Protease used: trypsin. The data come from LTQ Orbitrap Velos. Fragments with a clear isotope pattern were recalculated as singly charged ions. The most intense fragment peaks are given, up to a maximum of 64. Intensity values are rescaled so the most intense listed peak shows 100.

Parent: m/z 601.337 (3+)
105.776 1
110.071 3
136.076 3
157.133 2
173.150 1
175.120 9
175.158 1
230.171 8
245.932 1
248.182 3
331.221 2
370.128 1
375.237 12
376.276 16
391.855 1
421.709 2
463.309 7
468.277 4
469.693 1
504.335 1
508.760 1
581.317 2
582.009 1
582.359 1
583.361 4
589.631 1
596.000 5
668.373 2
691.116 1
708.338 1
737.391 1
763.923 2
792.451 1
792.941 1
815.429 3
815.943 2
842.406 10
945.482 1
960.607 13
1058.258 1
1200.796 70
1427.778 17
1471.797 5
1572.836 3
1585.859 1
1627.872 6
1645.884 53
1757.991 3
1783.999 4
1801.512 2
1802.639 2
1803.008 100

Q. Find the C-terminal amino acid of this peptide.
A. R = arginine.

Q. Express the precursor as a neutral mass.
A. First m/z − 1.00728, then × 3: 1800.989 Da.

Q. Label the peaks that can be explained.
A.
- 175.120: y_1
- 375.237: y_3
- 960.607: y_6
- 1471.797: y_10
- 331.221: b_1
- 468.277: b_2
- 842.406: b_5
- 421.709: b_5²⁺
- 1427.778: b_8
- 763.923: b_9²⁺
- 110.071: Imm-H
- 230.171: whole tag

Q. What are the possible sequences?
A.
* [TMT6plex]-THMQDLK[TMT6plex]DVTR, near certain, 99%

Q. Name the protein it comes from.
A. Septin-4 (Septin4, P28661), residues 390 to 400.